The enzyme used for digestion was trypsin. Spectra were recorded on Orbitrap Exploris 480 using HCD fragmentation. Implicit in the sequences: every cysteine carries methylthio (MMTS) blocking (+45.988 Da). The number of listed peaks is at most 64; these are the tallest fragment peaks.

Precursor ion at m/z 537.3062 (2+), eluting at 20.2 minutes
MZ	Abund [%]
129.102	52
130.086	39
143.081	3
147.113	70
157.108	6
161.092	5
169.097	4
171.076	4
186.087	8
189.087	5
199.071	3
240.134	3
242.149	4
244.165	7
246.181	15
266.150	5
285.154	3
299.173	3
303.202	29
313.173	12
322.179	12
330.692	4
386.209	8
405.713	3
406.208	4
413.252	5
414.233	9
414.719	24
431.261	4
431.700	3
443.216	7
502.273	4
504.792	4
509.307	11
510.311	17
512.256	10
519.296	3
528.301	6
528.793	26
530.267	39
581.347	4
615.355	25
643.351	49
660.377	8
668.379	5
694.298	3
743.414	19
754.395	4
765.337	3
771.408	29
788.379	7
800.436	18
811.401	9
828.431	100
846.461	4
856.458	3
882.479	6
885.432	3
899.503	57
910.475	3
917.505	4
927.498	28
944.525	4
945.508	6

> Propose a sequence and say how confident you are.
{"RASAGSLQGVK": 0.99}

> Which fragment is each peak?
828.43 → b_9
147.11 → y_1
899.50 → a_10
129.10 → y_1-H2O
643.35 → b_7
130.09 → y_1-NH3
530.27 → b_6
771.41 → b_8
303.20 → y_3
927.50 → b_10
528.79 → p-NH3(2+)
615.36 → a_7
414.72 → b_9(2+)
743.41 → a_8
800.44 → a_9
246.18 → y_2
322.18 → b_7(2+)
313.17 → b_7-H2O(2+)
512.26 → b_6-H2O
811.40 → b_9-NH3
414.23 → y_4-NH3
186.09 → internal QG
528.30 → p-H2O(2+)
413.25 → y_4-H2O
242.15 → internal LQ
846.46 → y_9
917.51 → y_10
431.26 → y_4
406.21 → b_9-NH3(2+)
502.27 → a_6
405.71 → b_9-H2O(2+)
910.48 → b_10-NH3
285.15 → internal QGV
299.17 → internal LQG

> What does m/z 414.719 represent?
m/z 414.719 corresponds to b_9(2+), i.e. the first 9 residues (RASAGSLQG), charge 2+.